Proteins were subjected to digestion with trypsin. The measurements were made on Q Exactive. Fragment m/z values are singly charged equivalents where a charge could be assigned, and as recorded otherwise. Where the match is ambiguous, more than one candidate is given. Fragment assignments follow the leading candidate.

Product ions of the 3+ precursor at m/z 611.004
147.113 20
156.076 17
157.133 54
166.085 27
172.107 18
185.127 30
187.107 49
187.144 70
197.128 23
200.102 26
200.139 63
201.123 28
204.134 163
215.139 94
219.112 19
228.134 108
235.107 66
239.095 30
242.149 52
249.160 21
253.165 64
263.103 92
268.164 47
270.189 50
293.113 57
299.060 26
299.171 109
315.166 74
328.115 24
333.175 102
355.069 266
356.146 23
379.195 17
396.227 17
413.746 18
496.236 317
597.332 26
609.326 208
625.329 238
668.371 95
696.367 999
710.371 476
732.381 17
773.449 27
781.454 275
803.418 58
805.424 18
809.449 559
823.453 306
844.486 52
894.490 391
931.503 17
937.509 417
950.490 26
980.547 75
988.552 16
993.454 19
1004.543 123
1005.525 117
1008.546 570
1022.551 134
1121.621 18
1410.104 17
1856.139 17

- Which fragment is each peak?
  147.113: y1, 204.134: y2, 333.175: y3, 496.236: y4, 609.326: y5, 710.371: y6, 823.453: y7, 894.490: y8, 1022.551: y9, 270.189: b2, 625.329: b5, 696.367: b6, 809.449: b7, 937.509: b8, 1008.546: b9, 1121.621: b10, 187.107: y2-NH3, 315.166: y3-H2O, 1004.543: y9-H2O, 1005.525: y9-NH3, 253.165: b2-NH3, 396.227: b7-H2O++, 805.424: b14-H2O++, 597.332: a5, 668.371: a6, 781.454: a7, 980.547: a9, 157.133: AL-CO internal, 172.107: QA-CO internal, 185.127: AL internal, 187.144: LT-CO internal, 197.128: LT-H2O internal, 200.102: QA internal, 215.139: LT internal, 242.149: LQ internal, 293.113: YE internal, 356.146: PEE internal

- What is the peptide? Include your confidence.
  LRPEEALQALTIYEGK
ID confidence: 0.99
Could also be: nothing close